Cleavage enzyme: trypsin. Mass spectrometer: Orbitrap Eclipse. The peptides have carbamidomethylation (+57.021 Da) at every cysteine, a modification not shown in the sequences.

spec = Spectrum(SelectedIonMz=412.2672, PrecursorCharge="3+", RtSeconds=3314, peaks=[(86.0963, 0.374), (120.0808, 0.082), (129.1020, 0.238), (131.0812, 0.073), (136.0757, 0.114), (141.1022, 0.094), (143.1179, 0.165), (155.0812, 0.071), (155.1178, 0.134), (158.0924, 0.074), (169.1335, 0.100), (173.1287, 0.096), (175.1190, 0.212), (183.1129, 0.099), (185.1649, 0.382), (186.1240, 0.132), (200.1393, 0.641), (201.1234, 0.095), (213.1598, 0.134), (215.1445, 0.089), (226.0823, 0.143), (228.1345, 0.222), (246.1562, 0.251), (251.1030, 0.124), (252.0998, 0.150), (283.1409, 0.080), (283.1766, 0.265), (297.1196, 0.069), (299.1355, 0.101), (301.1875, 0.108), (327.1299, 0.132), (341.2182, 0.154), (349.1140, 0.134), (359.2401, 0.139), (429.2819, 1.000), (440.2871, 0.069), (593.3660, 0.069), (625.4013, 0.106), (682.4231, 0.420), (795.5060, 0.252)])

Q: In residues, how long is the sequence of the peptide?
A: It contains 12 residues.

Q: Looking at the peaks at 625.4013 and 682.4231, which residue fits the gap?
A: The match is glycine (G): gap 57.0218, residue mass 57.0215.

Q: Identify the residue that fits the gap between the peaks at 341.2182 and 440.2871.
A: Gap of 99.0689 observed, consistent with residue mass 99.0684 for valine (V).

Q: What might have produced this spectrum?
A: NILVIGPVPGKK
Estimated probability: 0.99

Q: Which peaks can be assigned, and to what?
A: 86.0963 immonium L/I, 129.1020 y1-H2O, 155.0812 internal-GP, 185.1649 internal-LV-CO, 186.1240 internal-GK, 200.1393 a2, 213.1598 internal-LV, 215.1445 y4^2, 228.1345 b2, 283.1766 internal-PGK, 341.2182 b3, 429.2819 y4, 440.2871 b4, 593.3660 b6-NH3, 625.4013 y6, 682.4231 y7, 795.5060 y8

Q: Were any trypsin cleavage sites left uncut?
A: After K11; 1 in total.

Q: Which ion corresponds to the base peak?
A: The m/z 429.2819 peak is y4, meaning the last 4 residues (PGKK), charge 1+.

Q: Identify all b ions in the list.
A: b2, b3 and b4.

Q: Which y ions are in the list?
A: y4, y6, y7 and y8.